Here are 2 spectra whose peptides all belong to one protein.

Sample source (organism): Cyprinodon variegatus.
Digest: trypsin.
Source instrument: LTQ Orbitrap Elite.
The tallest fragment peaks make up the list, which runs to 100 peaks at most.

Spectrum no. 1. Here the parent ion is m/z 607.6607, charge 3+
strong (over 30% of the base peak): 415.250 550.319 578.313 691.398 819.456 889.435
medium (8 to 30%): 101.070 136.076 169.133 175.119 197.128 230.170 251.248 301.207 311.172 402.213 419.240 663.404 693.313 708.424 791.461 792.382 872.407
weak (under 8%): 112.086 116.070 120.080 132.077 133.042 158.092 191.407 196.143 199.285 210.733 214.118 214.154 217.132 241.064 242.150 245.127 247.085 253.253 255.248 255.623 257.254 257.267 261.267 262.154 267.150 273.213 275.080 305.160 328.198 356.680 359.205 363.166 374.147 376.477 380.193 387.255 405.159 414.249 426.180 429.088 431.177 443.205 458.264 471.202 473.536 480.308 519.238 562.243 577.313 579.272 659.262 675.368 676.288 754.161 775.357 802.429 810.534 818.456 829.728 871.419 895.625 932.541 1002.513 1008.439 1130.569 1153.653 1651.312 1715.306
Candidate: (+229.16)-ANYLQIPVNC(+57.02)PFR
Chance of being right: 0.99
Interpreted peaks:
y(1)	175.119
y(3)	419.240
y(4)	579.272
y(5)	693.313
y(6)	792.382
y(7)	889.435
y(8)	1002.513
y(9)	1130.569
b(1)	301.207
b(2)	415.250
b(3)	578.313
b(4)	691.398
b(5)	819.456
b(6)	932.541
y(1)-17	158.092
y(2)-17	305.160
y(3)-17	402.213
y(4)-17	562.243
y(5)-17	676.288
y(6)-17	775.357
y(7)-17	872.407
b(5)-17	802.429
a(1)	273.213
a(2)	387.255
a(3)	550.319
a(4)	663.404
a(5)	791.461
internal-PV-28	169.133
internal-PV	197.128
internal-VN	214.118
internal-LQ-28	214.154
internal-PF-28	217.132
internal-LQ	242.150
internal-PF	245.127
internal-NC(+57.02)-28	247.085
internal-NC(+57.02)	275.080
internal-PVN	311.172
internal-VNC(+57.02)	374.147
internal-C(+57.02)PF	405.159
internal-PVNC(+57.02)	471.202
Imm-Q	101.070
Imm-R-17	112.086
Imm-F	120.080
Imm-C(cam)	133.042
Imm-Y	136.076
cleaved tag	230.170

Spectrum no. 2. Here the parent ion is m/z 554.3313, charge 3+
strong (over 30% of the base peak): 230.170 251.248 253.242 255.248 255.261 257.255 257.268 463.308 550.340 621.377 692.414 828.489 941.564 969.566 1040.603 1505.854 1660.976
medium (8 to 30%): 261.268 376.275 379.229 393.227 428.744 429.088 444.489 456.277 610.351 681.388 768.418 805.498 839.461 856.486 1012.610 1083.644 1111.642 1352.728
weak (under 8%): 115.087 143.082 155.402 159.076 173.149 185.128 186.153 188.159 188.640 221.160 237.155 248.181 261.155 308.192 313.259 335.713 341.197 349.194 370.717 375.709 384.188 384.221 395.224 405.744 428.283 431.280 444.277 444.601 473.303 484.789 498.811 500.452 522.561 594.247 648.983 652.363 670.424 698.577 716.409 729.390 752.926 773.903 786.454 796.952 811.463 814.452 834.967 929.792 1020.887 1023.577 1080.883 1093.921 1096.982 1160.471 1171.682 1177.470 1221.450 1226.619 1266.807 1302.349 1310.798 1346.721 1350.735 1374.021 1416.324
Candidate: (+229.16)-SRPGASAIAASSK(+229.16)
Chance of being right: 0.99
Interpreted peaks:
y(1)	376.275
y(1)(2+)	188.640
y(2)	463.308
y(3)	550.340
y(4)	621.377
y(5)	692.414
y(6)	805.498
b(2)	473.303
b(2)(2+)	237.155
b(6)(2+)	393.227
b(7)	856.486
b(7)(2+)	428.744
b(8)	969.566
b(9)	1040.603
b(10)	1111.642
b(2)-17	456.277
b(4)-17	610.351
b(5)-17	681.388
b(5)-17(2+)	341.197
b(6)-17	768.418
b(6)-18(2+)	384.221
b(7)-17	839.461
b(9)-17	1023.577
a(7)	828.489
a(9)	1012.610
a(10)	1083.644
precursor	1660.976
internal-PGASA	384.188
cleaved tag	230.170

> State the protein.
Catalase (A0A3Q2EEA2).

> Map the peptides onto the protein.
ANYLQIPVNCPFR (368-380), SRPGASAIAASSK (514-526).

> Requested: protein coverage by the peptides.
26 of 527 residues; coverage 5%.